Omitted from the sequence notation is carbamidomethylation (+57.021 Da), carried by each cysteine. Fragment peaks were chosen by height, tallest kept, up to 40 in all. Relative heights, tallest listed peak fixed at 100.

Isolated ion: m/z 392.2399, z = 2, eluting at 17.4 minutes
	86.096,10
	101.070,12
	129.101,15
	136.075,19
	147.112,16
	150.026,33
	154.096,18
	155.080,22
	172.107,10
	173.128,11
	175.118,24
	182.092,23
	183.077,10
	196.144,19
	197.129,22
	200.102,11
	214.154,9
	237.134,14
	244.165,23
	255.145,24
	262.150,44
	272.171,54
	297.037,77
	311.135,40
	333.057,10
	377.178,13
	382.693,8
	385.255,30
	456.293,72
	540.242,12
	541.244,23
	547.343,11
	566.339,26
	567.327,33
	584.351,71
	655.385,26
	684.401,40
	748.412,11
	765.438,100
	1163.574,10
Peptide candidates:
#1 VHSIISK	strong
PTMs: none; Theoretical neutral mass: 782.4650 Da; Precursor error: +0.3 ppm; Explained intensity: 10%; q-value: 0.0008; Organism: Drosophila melanogaster; Precursor neutral mass: 782.465 Da; Stretches of unproven order: S3-S6
Labelled peaks:
684.40 y6
147.11 y1
129.10 y1-H2O
237.13 b2
547.34 y5
86.10 imm(L/I)
Another precursor seems to contribute: QAQALPR, charge 2, m/z 392.23; its peaks: y1 175.12, b2 200.10, y2 272.17, y3 385.26, y4 456.29, y5 584.35, y6 655.39

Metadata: Sample: Drosophila melanogaster. Affinity purification coupled to mass spectrometry was used to identify proteins associated with four Polycomb Response Element DNA-binding factors (Combgap, Psq, Zeste and Adf1) in Drosophila. Nuclear extracts from S2 cells were immunoprecipitated with polyclonal antibodies against each factor or with non-immune rabbit IgG as a control, each in triplicate. The protease used was trypsin. MS/MS acquired on Orbitrap Fusion Lumos.